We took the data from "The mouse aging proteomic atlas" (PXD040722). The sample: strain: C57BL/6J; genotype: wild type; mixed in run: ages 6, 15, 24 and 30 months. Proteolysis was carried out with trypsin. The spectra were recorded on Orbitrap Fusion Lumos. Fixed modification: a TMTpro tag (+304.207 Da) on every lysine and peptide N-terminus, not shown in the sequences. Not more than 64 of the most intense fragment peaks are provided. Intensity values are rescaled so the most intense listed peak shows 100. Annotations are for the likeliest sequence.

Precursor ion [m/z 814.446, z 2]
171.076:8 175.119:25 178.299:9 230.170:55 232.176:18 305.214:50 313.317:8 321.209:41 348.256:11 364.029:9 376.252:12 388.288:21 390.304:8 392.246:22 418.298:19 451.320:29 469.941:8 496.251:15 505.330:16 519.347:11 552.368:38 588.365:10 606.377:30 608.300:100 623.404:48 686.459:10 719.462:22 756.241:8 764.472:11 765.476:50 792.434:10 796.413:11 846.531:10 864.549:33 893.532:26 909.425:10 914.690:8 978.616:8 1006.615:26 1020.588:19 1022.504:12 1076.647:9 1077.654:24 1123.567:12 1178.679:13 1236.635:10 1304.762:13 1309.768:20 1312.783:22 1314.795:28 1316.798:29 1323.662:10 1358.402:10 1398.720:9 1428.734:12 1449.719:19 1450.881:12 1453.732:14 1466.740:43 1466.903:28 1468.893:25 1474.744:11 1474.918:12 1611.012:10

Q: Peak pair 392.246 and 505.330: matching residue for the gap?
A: Observed difference: 113.084. Matching residue: leucine or isoleucine (L/I). Residue mass: 113.084.

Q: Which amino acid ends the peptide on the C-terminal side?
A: Arginine (R)

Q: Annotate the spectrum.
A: 175.119: y1+ +R | 608.300: y6+ | 909.425: y9+ +SVD | 1022.504: y10+ +I | 1123.567: y11+ +T | 1236.635: y12+ +L | 392.246: b1+ +S | 505.330: b2+ +L | 606.377: b3+ +T | 719.462: b4+ +I | 1020.588: b7+ +SVD | 588.365: b3-H2O+ | 305.214: whole tag

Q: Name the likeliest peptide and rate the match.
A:
1) SLTISVDSASTSR (0.99)

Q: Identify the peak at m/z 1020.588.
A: m/z 1020.588, ion b7+, the first 7 residues (SLTISVD), charge 1+.

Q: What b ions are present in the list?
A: b1, b2, b3, b4 and b7.

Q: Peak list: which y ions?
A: y1, y6, y9, y10, y11 and y12.